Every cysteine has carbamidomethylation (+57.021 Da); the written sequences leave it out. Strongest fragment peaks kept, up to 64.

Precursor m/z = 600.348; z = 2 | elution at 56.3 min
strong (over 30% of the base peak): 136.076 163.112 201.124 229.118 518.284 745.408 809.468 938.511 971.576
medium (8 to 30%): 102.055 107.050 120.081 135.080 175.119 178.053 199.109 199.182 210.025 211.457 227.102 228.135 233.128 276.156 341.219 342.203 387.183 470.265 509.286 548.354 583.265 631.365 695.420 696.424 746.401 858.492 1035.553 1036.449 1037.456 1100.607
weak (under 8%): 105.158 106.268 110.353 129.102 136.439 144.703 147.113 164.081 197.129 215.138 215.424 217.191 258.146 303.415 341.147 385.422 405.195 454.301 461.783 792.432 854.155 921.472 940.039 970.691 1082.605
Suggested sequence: VELINLLEEK
Chance of being right: 99%
Modifications: none
Monoisotopic mass: 1198.6809 Da
Share of listed intensity explained: 44%
Cleavages seen: 8 of 9
Assigned peaks:
| m/z | ion |
|---|---|
| 102.055 | immonium E |
| 129.102 | y1-H2O |
| 147.113 | y1 |
| 201.124 | a2 |
| 228.135 | IN internal |
| 229.118 | b2 |
| 258.146 | y2-H2O |
| 276.156 | y2 |
| 341.219 | LIN internal |
| 342.203 | b3 |
| 387.183 | y3-H2O |
| 405.195 | y3 |
| 454.301 | LINL internal |
| 518.284 | y4 |
| 631.365 | y5 |
| 745.408 | y6 |
| 858.492 | y7 |
| 971.576 | y8 |
| 1082.605 | y9-H2O |

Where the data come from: Protease for the digest: trypsin. MS2 spectra: HCD, acquired on Q Exactive.